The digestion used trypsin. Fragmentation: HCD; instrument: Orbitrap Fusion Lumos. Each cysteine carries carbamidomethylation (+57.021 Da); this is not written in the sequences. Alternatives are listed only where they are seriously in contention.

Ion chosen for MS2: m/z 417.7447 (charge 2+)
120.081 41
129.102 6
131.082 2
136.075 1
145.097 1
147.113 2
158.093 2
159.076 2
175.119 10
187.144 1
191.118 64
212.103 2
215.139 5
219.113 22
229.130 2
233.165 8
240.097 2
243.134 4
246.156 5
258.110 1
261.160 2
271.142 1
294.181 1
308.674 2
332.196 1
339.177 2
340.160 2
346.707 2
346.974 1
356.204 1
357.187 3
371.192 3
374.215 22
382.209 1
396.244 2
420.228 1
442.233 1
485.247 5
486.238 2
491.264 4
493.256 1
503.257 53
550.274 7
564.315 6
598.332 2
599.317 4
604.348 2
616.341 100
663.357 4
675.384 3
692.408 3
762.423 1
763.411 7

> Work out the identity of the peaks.
y1 (175.12), y2 (246.16), y3 (374.22), b2 (261.16), y1-NH3 (158.09), y2-NH3 (229.13), y3-H2O (356.20), y3-NH3 (357.19), a2 (233.17), imm F (120.08)

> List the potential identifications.
FLISQAR
P(correct): 90%
Not ruled out: none
Another precursor seems to contribute: ASALACLK, 2+, precursor 417.23. Ions: y1 (147.11), b2 (159.08), y3 (420.23), y4 (491.26), y5 (604.35), y6 (675.38), y7 (762.42)